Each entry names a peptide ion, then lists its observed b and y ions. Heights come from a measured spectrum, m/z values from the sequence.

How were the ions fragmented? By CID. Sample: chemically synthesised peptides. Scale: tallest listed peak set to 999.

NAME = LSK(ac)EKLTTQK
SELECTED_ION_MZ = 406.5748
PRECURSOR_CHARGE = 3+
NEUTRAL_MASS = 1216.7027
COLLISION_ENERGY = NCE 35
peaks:
201.123|40 [b2],295.679|30 [y5++],314.687|10 [b5++],371.229|40 [b3],376.219|30 [y3],424.248|20 [y7++],477.267|100 [y4],500.271|30 [b4]
509.301|420 [y8++],552.817|999 [y9++],590.351|30 [y5],628.366|30 [b5]
//

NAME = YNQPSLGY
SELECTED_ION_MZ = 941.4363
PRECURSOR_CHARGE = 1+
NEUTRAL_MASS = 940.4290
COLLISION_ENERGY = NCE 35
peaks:
352.187|30 [y3],406.172|20 [b3],503.225|20 [b4],536.271|999 [y5],590.257|40 [b5],664.330|50 [y6],703.341|539 [b6],760.362|310 [b7]
778.373|10 [y7]
//

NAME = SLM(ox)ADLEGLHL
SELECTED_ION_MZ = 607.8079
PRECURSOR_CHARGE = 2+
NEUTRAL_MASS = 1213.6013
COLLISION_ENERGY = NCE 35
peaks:
201.123|81 [b2],269.161|113 [y2],284.658|32 [y5++],348.159|129 [b3],382.245|16 [y3],398.714|64 [y7++],419.196|64 [b4],434.232|32 [y8++]
439.266|322 [y4],507.750|935 [y9++],534.223|145 [b5],542.261|999 [b10++],564.292|113 [y10++],568.309|226 [y5],647.307|97 [b6],681.393|145 [y6]
776.349|129 [b7],796.420|193 [y7],867.457|306 [y8],946.455|81 [b9],1014.492|210 [y9],1083.514|161 [b10]
//

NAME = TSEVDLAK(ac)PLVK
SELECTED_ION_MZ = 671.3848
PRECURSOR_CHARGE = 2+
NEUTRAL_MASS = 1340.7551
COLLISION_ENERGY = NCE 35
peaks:
246.181|30 [y2],318.130|80 [b3],359.265|20 [y3],417.198|140 [b4],443.729|10 [b8++],456.318|999 [y4],492.256|10 [b9++],532.225|140 [b5]
548.798|60 [b10++],577.345|90 [y10++],598.332|30 [b11++],620.861|30 [y11++],626.424|719 [y5],645.309|360 [b6],697.461|719 [y6],716.346|340 [b7]
810.545|180 [y7],886.452|719 [b8],925.572|480 [y8],983.504|10 [b9],1024.640|140 [y9],1096.589|50 [b10],1153.683|50 [y10],1195.657|420 [b11]
//

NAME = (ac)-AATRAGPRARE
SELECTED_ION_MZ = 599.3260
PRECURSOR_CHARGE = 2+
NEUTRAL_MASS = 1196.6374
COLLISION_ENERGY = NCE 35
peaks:
456.760|30 [y8++],513.278|20 [b5],525.799|999 [b10++],570.299|20 [b6]
//

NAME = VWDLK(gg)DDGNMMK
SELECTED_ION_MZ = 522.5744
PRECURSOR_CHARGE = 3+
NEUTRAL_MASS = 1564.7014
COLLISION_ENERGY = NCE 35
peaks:
278.153|20 [y2],286.155|160 [b2],348.146|10 [y6++],378.706|60 [b5++],401.182|90 [b3],409.194|20 [y3],436.219|40 [b6++],493.733|60 [b7++]
514.266|50 [b4],526.729|30 [y8++],580.258|100 [y5],583.271|160 [y9++],640.784|999 [y10++],644.785|20 [b10++],695.285|80 [y6],710.305|30 [b11++]
733.824|200 [y11++],756.404|10 [b5],810.312|140 [y7]
//

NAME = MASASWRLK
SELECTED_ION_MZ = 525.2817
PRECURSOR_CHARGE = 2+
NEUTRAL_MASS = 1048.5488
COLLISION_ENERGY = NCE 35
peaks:
203.085|140 [b2],260.197|40 [y2],290.117|110 [b3],345.208|50 [y5++],361.154|20 [b4],380.727|50 [y6++],395.687|20 [b7++],416.298|110 [y3]
424.243|999 [y7++],448.186|30 [b5],452.229|30 [b8++],459.761|470 [y8++],602.377|280 [y4],689.409|589 [y5],760.446|270 [y6],790.366|110 [b7]
847.478|659 [y7],903.451|160 [b8],918.516|160 [y8]
//

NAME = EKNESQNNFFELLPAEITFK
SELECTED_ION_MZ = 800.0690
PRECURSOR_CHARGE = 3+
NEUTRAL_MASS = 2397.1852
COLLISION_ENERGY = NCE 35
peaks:
258.145|15 [b2],294.181|44 [y2],372.188|44 [b3],395.229|162 [y3],403.226|264 [y7++],459.768|88 [y8++],501.230|44 [b4],508.313|147 [y4]
546.241|59 [b9++],580.832|15 [y10++],588.262|44 [b5],619.775|103 [b10++],637.356|147 [y5],654.366|44 [y11++],684.297|279 [b11++],708.393|103 [y6]
716.321|73 [b6],727.900|44 [y12++],740.839|867 [b12++],784.922|118 [y13++],805.445|999 [y7],830.364|15 [b7],841.943|15 [y14++],845.907|29 [b14++]
881.426|29 [b15++],905.972|15 [y15++],918.529|500 [y8],944.407|59 [b8],945.947|73 [b16++],949.488|59 [y16++],1002.489|44 [b17++],1031.614|220 [y9]
1053.013|44 [b18++],1091.475|88 [b9],1126.547|44 [b19++],1160.656|176 [y10],1238.544|59 [b10],1307.725|73 [y11],1367.586|29 [b11],1480.670|29 [b12]
1593.754|59 [b13]
//

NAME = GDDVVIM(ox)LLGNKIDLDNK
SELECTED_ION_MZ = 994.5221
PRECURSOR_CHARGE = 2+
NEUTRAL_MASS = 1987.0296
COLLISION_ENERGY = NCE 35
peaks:
376.183|140 [y3],387.151|80 [b4],486.219|120 [b5],489.267|350 [y4],508.772|20 [y9++],565.314|30 [y10++],599.304|100 [b6],604.294|350 [y5]
621.856|30 [y11++],636.337|30 [b12++],692.879|20 [b13++],695.374|40 [y12++],717.378|250 [y6],746.339|120 [b7],750.392|30 [b14++],751.916|240 [y13++]
801.450|210 [y14++],806.934|30 [b15++],845.473|230 [y7],850.984|270 [y15++],859.423|280 [b8],864.448|90 [b16++],908.498|539 [y16++],921.469|60 [b17++]
959.516|260 [y8],966.011|90 [y17++],972.507|569 [b9],1016.537|999 [y9],1029.529|100 [b10],1129.621|460 [y10],1143.571|60 [b11],1242.705|290 [y11]
1271.666|70 [b12],1384.750|370 [b13],1389.741|360 [y12],1499.777|519 [b14],1502.825|220 [y13],1601.893|50 [y14],1612.861|230 [b15],1727.888|649 [b16]
1815.988|10 [y16],1841.931|30 [b17]
//

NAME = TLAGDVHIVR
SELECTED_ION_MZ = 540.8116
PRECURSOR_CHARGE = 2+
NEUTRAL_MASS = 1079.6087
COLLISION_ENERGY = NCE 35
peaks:
175.119|30 [y1],215.139|150 [b2],274.187|60 [y2],286.176|40 [b3],312.203|30 [y5++],343.198|10 [b4],369.716|20 [y6++],387.271|80 [y3]
398.227|90 [y7++],433.746|999 [y8++],458.225|50 [b5],490.288|100 [y9++],524.330|190 [y4],557.293|20 [b6],623.399|140 [y5],694.352|50 [b7]
738.426|70 [y6],795.447|280 [y7],807.436|50 [b8],866.484|749 [y8],906.504|60 [b9]
//

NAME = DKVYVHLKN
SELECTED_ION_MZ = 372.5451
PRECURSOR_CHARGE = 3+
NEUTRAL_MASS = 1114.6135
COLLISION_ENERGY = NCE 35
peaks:
133.061|84 [y1],244.129|84 [b2],256.153|183 [y4++],261.156|56 [y2],305.687|56 [y5++],343.198|141 [b3],387.219|183 [y6++],428.240|281 [b7++]
436.753|999 [y7++],492.287|169 [b8++],500.801|366 [y8++],506.261|169 [b4],511.299|169 [y4],605.329|113 [b5],610.367|99 [y5],742.388|14 [b6]
773.430|14 [y6]
//